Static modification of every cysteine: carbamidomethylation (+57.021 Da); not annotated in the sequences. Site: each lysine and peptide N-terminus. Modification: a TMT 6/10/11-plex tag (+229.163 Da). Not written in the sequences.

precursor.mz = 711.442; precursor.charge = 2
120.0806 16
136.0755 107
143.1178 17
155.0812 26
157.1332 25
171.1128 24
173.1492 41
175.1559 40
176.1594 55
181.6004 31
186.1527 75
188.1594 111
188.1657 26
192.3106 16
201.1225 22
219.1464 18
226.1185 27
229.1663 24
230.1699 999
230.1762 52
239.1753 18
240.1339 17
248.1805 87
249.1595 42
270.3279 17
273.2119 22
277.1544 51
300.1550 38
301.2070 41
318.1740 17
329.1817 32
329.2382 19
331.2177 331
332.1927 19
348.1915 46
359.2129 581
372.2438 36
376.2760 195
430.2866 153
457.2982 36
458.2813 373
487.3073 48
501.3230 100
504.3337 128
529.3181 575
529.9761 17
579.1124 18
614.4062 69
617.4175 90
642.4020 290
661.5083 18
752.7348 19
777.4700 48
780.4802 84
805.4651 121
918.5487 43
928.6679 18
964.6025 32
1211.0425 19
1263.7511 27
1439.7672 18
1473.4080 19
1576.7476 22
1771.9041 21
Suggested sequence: EVALYLQK (0.99)
Modifications: only the fixed ones
Chemical formula: C61[13C]8H114N12[15N]2O17
Share of listed intensity explained: 79%
Source protein: Coiled-coil domain containing 85A (Ccdc85a, A0ABK0LS67)
Species: Rattus norvegicus
Order not shown by the fragments: none
Marked peaks: {"y(1)": 376.2760, "y(2)": 504.3337, "y(3)": 617.4175, "y(4)": 780.4802, "y(6)": 964.6025, "b(1)": 359.2129, "b(2)": 458.2813, "b(3)": 529.3181, "b(4)": 642.4020, "b(5)": 805.4651, "b(6)": 918.5487, "y(2)-NH3": 487.3073, "a(1)": 331.2177, "a(2)": 430.2866, "a(3)": 501.3230, "a(4)": 614.4062, "a(5)": 777.4700, "int VA-CO": 143.1178, "int VA": 171.1128, "int LY-CO": 249.1595, "int LY": 277.1544, "int ALY": 348.1915, "imm(Y)": 136.0755, "cleaved tag": 230.1699}

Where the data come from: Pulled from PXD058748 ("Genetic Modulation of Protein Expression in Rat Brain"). The material is from Rattus norvegicus. Cleavage enzyme: trypsin. Spectra were recorded on Orbitrap Fusion using HCD fragmentation.